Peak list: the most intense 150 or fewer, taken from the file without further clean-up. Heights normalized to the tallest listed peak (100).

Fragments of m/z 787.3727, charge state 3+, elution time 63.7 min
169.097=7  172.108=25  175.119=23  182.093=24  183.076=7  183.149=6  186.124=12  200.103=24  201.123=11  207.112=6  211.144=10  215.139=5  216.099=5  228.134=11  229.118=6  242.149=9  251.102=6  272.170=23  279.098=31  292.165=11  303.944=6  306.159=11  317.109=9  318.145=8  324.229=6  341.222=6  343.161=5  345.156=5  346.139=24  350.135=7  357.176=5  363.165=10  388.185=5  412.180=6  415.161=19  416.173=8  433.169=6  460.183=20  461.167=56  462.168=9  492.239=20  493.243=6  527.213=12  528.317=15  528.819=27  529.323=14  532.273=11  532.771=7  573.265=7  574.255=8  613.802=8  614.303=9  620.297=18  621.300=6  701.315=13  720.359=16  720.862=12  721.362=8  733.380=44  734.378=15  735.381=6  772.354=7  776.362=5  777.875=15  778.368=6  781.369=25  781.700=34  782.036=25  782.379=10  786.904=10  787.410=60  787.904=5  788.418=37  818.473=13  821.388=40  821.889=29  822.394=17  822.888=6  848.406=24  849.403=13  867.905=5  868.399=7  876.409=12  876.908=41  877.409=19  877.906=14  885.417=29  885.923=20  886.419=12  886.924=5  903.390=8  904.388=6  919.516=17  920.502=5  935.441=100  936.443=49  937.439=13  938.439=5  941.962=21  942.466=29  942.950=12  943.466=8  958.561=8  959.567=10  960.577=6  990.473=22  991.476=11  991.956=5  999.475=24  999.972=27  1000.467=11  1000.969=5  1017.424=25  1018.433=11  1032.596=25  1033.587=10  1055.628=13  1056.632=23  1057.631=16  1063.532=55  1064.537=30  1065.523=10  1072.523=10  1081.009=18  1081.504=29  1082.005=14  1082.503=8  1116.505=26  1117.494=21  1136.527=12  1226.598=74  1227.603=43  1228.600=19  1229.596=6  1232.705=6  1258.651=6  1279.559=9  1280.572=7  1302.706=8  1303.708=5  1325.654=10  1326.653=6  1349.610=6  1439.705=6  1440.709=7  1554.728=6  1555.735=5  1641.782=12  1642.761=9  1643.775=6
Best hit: QAYDLQSDNVYKSDLQWMR
Probability: 0.99
Mods: none
Chemical formula: C103H154N28O34S
Calculated monoisotopic mass: 2359.0903 Da
Error: +2.5 ppm
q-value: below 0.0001
Measured neutral mass: 2359.096 Da
Order not shown by the fragments: Q1-A2
Peak annotations: 172.108 is a2, 175.119 is y1, 182.093 is b2-H2O, 183.076 is b2-NH3, 200.103 is b2, 201.123 is int. DL-CO, 216.099 is int. QS, 229.118 is int. DL, 242.149 is int. LQ, 251.102 is int. YD-CO, 279.098 is int. YD, 292.165 is int. YK, 306.159 is y2, 317.109 is int. SDN, 345.156 is b3-H2O, 346.139 is b3-NH3, 350.135 is int. AYD, 357.176 is int. DLQ, 363.165 is b3, 460.183 is b4-H2O, 461.167 is b4-NH3, 462.168 is b4-NH3 isotope, 492.239 is y3, 493.243 is y3 isotope, 532.273 is y8++, 532.771 is y8++ isotope, 573.265 is b5-H2O, 574.255 is b5-NH3, 613.802 is y9++, 614.303 is y9++ isotope, 620.297 is y4, 621.300 is y4 isotope, 701.315 is b6-H2O, 720.359 is y11++, 720.862 is y11++ isotope, 721.362 is y11++ 2nd isotope, 733.380 is y5, 734.378 is y5 isotope, 735.381 is y5 2nd isotope, 777.875 is y12++, 781.369 is parent-H2O+++, 781.700 is parent-H2O+++ isotope, 782.036 is parent-H2O+++ 2nd isotope, 821.388 is y13++, 821.889 is y13++ isotope, 822.394 is y13++ 2nd isotope, 848.406 is y6, 849.403 is y6 isotope, 876.409 is y14-H2O++, 876.908 is y14-NH3++, 877.409 is y14-NH3++ isotope, 877.906 is y14-NH3++ 2nd isotope, 885.417 is y14++, 885.923 is y14++ isotope, 886.419 is y14++ 2nd isotope, 886.924 is y14++ 3rd isotope, 903.390 is b8-H2O, 904.388 is b8-H2O isotope, 935.441 is y7, 936.443 is y7 isotope, 937.439 is y7 2nd isotope, 938.439 is y7 3rd isotope, 941.962 is y15++, 942.466 is y15++ isotope, 990.473 is y16-H2O++, 999.475 is y16++, 999.972 is y16++ isotope, 1000.467 is y16++ 2nd isotope, 1000.969 is y16++ 3rd isotope, 1017.424 is b9-H2O, 1018.433 is b9-H2O isotope, 1063.532 is y8, 1064.537 is y8 isotope, 1081.009 is y17++, 1081.504 is y17++ isotope, 1082.005 is y17++ 2nd isotope, 1082.503 is y17++ 3rd isotope, 1117.494 is b10-NH3, 1226.598 is y9, 1227.603 is y9 isotope, 1228.600 is y9 2nd isotope, 1229.596 is y9 3rd isotope, 1279.559 is b11-H2O, 1280.572 is b11-H2O isotope, 1325.654 is y10, 1326.653 is y10 isotope, 1439.705 is y11, 1440.709 is y11 isotope, 1554.728 is y12, 1555.735 is y12 isotope, 1641.782 is y13

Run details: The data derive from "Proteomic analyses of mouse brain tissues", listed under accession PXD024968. Organism(s): Mus musculus. Digestion: trypsin. The mass spectrometer used was Q Exactive HF, with HCD as the fragmentation method.